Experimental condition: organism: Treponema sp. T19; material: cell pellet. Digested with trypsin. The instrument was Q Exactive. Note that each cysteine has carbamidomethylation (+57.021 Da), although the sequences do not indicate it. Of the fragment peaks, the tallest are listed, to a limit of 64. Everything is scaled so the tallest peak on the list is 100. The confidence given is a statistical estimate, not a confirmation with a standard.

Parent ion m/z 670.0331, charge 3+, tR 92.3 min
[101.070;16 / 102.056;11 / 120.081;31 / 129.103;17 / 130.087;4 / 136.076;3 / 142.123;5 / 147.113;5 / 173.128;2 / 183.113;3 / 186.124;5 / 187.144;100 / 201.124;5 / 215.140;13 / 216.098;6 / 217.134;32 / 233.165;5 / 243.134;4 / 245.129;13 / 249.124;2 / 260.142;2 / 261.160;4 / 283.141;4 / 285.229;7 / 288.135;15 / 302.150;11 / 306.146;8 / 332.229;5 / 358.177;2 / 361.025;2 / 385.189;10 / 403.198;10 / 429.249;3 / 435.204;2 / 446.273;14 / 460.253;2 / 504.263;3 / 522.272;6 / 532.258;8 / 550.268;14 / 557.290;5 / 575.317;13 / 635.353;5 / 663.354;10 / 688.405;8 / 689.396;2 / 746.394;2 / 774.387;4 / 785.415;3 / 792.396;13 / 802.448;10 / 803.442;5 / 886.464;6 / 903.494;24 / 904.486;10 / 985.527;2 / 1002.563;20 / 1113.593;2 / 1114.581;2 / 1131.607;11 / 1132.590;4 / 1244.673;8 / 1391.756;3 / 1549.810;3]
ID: TLPFGTFLEVTNLENGKK (confidence 0.99)
Modifications: none
Monoisotopic mass: 2007.0677 Da
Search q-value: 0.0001
Protein: Probable endolytic peptidoglycan transglycosylase RlpA (rlpA, A0AA87NSI9)
Location: 60-77
Peaks accounted for:
187.14 a2
217.13 int. PF-CO
120.08 imm(F)
903.49 y8
1002.56 y9
129.10 y1-H2O
288.14 int. FGT-H2O
446.27 y4
550.27 int. PFGTF
245.13 int. PF
215.14 b2
575.32 y5
102.06 imm(E)
302.15 int. PFG
1131.61 y10
663.35 int. PFGTFL
403.20 int. PFGT
802.45 y7
306.15 int. FGT
688.41 y6
1244.67 y11
216.10 int. TN
886.46 y8-NH3
332.23 y3
201.12 int. VT
233.17 int. FL-CO
186.12 int. GK
147.11 y1
130.09 y1-NH3
243.13 int. LE
261.16 int. FL
183.11 int. VT-H2O
1391.76 y12
785.42 y7-NH3
429.25 y4-NH3
1549.81 y14
249.12 int. TF
985.53 y9-NH3
1114.58 y10-NH3
173.13 int. VT-CO
1113.59 y10-H2O
746.39 b7-H2O